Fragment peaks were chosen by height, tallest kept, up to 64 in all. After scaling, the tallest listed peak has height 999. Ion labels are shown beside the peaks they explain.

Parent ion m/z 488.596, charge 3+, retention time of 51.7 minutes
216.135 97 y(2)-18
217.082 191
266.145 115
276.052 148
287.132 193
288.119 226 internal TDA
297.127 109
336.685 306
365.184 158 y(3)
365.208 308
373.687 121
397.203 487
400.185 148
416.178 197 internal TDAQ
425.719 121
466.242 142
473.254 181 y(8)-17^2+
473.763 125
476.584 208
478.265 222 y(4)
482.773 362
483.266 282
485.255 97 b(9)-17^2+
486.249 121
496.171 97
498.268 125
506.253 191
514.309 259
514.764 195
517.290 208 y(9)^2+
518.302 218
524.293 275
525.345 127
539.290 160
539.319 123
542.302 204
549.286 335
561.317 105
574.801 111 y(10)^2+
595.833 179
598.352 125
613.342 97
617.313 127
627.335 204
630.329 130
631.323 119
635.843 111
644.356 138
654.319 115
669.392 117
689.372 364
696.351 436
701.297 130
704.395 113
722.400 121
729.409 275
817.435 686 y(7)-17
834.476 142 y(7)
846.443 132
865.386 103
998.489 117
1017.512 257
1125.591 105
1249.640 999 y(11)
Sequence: TLTDAQIDKIMSK
Estimated confidence: firm, 99%
Formula: C62H110N16O22S
Calculated mass: 1462.7701 Da
Cleavages seen: 6 of 12
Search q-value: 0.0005
Protein's organism: Flavobacterium johnsoniae

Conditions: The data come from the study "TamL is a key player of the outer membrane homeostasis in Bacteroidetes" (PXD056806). The sample under study is from Flavobacterium johnsoniae. The study asks what the TamA-like lipoprotein TamL does in the Bacteroidota Flavobacterium johnsoniae, using an IPTG-controlled TamL depletion strain. Cells were grown with IPTG (TamL expressed) or without it (TamL depleted), and outer membrane fractions and outer membrane vesicles were compared by label-free proteomics, with lipidomics and pull-downs as further analyses. Conditions of this sample: medium: CYE medium. Enzyme: trypsin. Recorded on timsTOF Pro.